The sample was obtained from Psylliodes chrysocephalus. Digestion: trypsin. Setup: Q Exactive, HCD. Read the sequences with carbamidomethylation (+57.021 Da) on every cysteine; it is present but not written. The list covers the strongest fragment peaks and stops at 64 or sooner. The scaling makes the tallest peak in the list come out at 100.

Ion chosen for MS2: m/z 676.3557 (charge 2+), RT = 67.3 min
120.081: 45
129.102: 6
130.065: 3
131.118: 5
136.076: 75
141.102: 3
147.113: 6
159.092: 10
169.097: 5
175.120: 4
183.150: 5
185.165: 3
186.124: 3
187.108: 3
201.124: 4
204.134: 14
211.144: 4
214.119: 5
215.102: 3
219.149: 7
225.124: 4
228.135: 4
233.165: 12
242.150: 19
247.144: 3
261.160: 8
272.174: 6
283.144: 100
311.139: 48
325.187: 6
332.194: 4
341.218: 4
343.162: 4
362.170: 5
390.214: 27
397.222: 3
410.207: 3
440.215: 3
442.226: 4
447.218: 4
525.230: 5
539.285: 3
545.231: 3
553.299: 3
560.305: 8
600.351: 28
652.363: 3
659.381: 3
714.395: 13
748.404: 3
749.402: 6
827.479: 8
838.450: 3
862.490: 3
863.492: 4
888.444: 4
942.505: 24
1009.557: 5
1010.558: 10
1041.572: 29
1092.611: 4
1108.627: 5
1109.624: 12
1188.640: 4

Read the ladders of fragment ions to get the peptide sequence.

A neutral mass of 1350.697 Da follows from the precursor at m/z 676.3557 with charge 2+.

y-ion series, C-terminus onward, starting at 19.018 (water plus a proton):
y1 147.113: +128.095 = K
y2 204.134: +57.021 = G
y3 390.214: +186.080 = W
y5 600.351: +210.137 = a mass that would fit L/I + P
y6 714.395: +114.044 = N
y7 827.479: +113.084 = L/I
y8 942.505: +115.026 = D
y9 1041.572: +99.067 = V
y10 1188.640: +147.068 = F
Last y ion to MH+: 163.06 = Y

Reading from the N-terminal end, the b series starts at a proton (1.007):
b2 311.139: +310.132 = a mass that would fit F + Y
b3 410.207: +99.068 = V
b4 525.230: +115.023 = D

Reading, N- to C-terminus: YFVDLN<210.137>WGK (unresolved stretches are given as masses). Any L could be I.

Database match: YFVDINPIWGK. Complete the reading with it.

The gap of 210.137 is PI, calculated 210.137.
Calculated mass 1350.697 Da; observed 1350.697 Da.

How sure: very strong, 99%
Peak annotations: 120.081 [imm. F] | 129.102 [y1-H2O] | 136.076 [imm. Y] | 147.113 [y1] | 159.092 [imm. W] | 183.150 [int. PI-CO] | 186.124 [y2-H2O] | 187.108 [y2-NH3] | 204.134 [y2] | 211.144 [int. PI] | 215.102 [int. VD] | 219.149 [int. FV-CO] | 228.135 [int. IN] | 247.144 [int. FV] | 283.144 [a2] | 311.139 [b2] | 325.187 [int. INP] | 343.162 [int. DIN] | 362.170 [int. FVD] | 390.214 [y3] | 397.222 [int. PIW] | 410.207 [b3] | 440.215 [int. DINP] | 525.230 [b4] | 600.351 [y5] | 714.395 [y6] | 827.479 [y7] | 942.505 [y8] | 1041.572 [y9] | 1188.640 [y10]